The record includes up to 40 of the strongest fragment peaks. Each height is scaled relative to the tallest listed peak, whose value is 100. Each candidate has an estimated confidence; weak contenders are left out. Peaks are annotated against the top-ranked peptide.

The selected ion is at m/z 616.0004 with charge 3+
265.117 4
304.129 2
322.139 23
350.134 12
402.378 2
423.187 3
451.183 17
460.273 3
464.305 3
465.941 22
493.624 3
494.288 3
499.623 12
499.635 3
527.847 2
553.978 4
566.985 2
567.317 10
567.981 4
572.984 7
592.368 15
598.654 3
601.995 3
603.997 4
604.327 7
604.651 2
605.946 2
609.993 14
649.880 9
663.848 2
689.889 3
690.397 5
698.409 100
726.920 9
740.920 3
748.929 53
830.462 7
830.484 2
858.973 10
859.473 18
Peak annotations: 527.847: y(8)++ | 592.368: y(9)++ | 649.880: y(10)++ | 698.409: y(11)++ | 748.929: y(12)++ | 499.623: y(12)+++ | 830.462: y(13)++ | 553.978: y(13)+++ | 858.973: y(14)++ | 572.984: y(14)+++ | 350.134: b(3)+ | 451.183: b(4)+ | 689.889: y(11)-NH3++ | 322.139: a(3)+ | 423.187: a(4)+ | 609.993: parent-H2O+++ | 265.117: int YT | 690.397: y(11)-NH3++ isotope | 859.473: y(14)++ isotope
Shortlist:
1. [+42.0106]-SGYTPDEKLRLQQLR (0.99)
Mods: acetylation on the N-terminus
Calculated monoisotopic mass: 1844.9745 Da
Precursor error: +2.7 ppm
Matched intensity: 77%
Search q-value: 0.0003
Taxon: Mus musculus
Stretches of unproven order: K8-R15

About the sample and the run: Sampled organism(s): Mus musculus. Sample conditions: material: hippocampus; extract: endogenous peptide extract. Digestion enzyme: none used. MS used: timsTOF HT.